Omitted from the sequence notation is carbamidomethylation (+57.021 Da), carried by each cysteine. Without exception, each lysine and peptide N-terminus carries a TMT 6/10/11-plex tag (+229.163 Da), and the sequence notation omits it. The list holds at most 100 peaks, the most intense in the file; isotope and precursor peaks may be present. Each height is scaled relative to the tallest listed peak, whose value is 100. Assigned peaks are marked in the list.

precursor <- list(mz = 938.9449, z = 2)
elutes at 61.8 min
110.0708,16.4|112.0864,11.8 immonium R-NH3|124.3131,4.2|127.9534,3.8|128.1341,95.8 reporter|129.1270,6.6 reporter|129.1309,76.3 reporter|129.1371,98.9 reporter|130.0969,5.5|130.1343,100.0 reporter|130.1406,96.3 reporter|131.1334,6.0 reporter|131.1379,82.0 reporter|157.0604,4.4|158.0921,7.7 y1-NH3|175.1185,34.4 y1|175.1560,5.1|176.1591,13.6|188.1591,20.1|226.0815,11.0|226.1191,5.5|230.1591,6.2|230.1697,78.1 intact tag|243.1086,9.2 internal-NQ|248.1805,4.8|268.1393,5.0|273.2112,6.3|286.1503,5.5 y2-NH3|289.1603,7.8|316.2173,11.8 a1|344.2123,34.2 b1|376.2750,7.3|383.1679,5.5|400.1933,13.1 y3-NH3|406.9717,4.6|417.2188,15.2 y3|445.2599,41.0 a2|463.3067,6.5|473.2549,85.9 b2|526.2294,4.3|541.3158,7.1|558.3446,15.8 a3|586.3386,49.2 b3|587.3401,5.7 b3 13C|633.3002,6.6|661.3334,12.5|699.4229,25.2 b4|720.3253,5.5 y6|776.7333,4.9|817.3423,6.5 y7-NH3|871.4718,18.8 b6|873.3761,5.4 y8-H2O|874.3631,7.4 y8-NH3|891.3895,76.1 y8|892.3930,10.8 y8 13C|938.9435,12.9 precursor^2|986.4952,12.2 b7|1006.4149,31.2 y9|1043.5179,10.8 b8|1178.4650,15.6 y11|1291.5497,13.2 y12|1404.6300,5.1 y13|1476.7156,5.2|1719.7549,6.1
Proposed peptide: NELLGDDGNSSENQR (prob. 0.99)
Elemental formula: C71[13C]4H122N23[15N]O32 | Mass error: -0.5 ppm | Taxon: Homo sapiens | Neutral mass: 1875.875 Da | Order not shown by the fragments: G5-D6, S10-E12, N13-Q14

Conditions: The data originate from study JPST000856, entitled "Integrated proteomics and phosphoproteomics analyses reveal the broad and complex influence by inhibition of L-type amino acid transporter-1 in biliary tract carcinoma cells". The biological material was derived from Homo sapiens. Sample conditions: strain: KKU-213; material: biliary tract cancer cells; extract: whole proteome. Proteins were cut into peptides with trypsin. These spectra were measured on Q Exactive.